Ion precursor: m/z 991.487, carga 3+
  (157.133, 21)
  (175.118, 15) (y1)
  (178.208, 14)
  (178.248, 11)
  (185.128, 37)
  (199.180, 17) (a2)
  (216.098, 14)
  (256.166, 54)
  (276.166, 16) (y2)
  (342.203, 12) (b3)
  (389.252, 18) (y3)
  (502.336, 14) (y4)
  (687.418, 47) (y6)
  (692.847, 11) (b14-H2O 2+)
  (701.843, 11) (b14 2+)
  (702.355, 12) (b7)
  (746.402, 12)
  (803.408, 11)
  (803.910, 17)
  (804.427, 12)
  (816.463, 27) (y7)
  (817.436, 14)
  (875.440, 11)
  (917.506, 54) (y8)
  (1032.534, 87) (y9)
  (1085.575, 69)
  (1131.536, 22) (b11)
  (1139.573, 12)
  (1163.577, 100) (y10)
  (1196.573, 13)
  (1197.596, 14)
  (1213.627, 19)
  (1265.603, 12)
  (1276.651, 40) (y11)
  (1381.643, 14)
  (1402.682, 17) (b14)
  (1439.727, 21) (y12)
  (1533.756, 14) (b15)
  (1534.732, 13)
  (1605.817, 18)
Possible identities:
1. ILDASMADKGEITGMYLMDTEGQIITR (very high, 99%)
PTMs: none; Intensity explained: 57%; Bonds covered: 15 of 26; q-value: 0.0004; Neutral mass: 2971.439 Da; Residues the ladder does not order: I1-D3, A4-A7, D8-E11, I12-G14, G22-Q23
Apparently also in the isolation window: LAALSQVGVVYVMTHDSVALGEDGPTHQPIEHLASYR (4+, m/z 991.01): b2 185.128, b3 256.166, y7 875.440, y9 1085.575, y10 1213.627, y14 1605.817

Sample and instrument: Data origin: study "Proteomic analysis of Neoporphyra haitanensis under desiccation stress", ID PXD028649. The material is from Pyropia haitanensis. The sample: material: thalli; treatment: desiccation to 5% relative water content. Protein digestion was performed with trypsin. The mass spectrometer used was Orbitrap Fusion Lumos, with HCD as the fragmentation method.